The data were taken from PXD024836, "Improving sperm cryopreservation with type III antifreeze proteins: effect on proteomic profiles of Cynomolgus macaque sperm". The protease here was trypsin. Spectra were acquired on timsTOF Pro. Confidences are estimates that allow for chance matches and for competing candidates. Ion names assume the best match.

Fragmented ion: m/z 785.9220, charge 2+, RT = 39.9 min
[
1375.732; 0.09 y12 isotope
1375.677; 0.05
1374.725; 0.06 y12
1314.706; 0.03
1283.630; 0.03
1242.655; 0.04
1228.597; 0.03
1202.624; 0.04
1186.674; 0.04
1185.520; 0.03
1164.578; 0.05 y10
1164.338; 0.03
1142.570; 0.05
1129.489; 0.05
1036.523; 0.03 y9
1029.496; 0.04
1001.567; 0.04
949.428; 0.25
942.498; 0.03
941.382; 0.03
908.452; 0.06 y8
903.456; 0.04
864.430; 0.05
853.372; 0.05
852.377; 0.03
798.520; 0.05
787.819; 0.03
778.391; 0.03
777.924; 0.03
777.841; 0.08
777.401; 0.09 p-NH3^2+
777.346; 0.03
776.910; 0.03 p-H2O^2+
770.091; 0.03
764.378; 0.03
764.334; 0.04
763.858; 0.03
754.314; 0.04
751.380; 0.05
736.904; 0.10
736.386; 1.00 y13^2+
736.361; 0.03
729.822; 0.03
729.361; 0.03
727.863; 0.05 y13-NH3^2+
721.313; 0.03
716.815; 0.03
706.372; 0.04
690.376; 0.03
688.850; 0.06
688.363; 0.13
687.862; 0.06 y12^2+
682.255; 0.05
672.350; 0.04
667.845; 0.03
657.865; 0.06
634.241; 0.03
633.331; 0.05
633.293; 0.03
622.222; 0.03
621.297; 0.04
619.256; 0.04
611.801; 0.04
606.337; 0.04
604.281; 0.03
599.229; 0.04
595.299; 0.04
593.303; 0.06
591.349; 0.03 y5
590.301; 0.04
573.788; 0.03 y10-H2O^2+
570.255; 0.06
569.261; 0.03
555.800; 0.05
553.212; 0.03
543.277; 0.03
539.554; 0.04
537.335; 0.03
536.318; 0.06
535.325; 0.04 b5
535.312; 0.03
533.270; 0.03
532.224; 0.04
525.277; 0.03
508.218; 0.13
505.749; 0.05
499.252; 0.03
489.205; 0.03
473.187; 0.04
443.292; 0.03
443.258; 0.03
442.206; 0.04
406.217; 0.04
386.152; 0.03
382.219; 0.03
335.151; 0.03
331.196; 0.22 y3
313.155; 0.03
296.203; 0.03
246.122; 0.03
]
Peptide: VPPLQQSETFLPSK
ID confidence: probable
Calculated mass: 1569.8403 Da
Explained intensity: 34%
Bond coverage: 7 of 13
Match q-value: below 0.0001
Observed mass: 1569.829 Da